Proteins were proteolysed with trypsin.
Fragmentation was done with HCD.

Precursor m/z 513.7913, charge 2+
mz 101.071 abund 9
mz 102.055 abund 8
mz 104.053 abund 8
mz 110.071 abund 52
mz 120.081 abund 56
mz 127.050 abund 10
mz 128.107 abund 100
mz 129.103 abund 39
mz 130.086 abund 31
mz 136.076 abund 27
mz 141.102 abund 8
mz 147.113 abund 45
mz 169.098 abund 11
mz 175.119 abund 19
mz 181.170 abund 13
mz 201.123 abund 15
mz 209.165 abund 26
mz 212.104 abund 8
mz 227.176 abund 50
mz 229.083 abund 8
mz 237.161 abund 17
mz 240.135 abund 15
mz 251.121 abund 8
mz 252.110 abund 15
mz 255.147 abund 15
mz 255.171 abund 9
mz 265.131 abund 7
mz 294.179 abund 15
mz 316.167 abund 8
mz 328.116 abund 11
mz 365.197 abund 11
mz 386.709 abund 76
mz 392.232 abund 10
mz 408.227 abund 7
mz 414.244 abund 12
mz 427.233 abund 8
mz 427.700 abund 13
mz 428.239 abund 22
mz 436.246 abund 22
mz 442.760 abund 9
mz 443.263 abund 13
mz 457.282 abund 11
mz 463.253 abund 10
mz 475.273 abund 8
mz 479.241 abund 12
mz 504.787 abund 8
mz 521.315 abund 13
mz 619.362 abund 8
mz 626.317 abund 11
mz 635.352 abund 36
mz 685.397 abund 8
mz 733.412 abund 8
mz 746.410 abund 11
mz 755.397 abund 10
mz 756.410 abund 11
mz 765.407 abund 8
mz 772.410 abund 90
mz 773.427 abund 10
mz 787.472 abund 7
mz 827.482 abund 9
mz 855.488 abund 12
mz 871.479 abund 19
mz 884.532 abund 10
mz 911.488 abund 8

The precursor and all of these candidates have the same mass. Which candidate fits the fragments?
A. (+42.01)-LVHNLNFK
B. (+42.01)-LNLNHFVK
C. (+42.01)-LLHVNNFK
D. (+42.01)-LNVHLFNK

Selected: A, (+42.01)-LVHNLNFK. Matches among the b and y ions: 13 for A, 3 for B, 7 for C and 6 for D.

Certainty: confident
Peak assignments: y1 (147.113); y2 (294.179); y3 (408.227); y4 (521.315); y5 (635.352); y6 (772.410); y6²⁺ (386.709); y7 (871.479); y7²⁺ (436.246); b2 (255.171); b3 (392.232); b5 (619.362); b6 (733.412); y1-H2O (129.103); y1-NH3 (130.086); y6-NH3 (755.397); b2-H2O (237.161); a1 (128.107); a2 (227.176); precursor-H2O²⁺ (504.787); int HN (252.110); int HNL (365.197); int HNLN (479.241); immonium H (110.071); immonium F (120.081)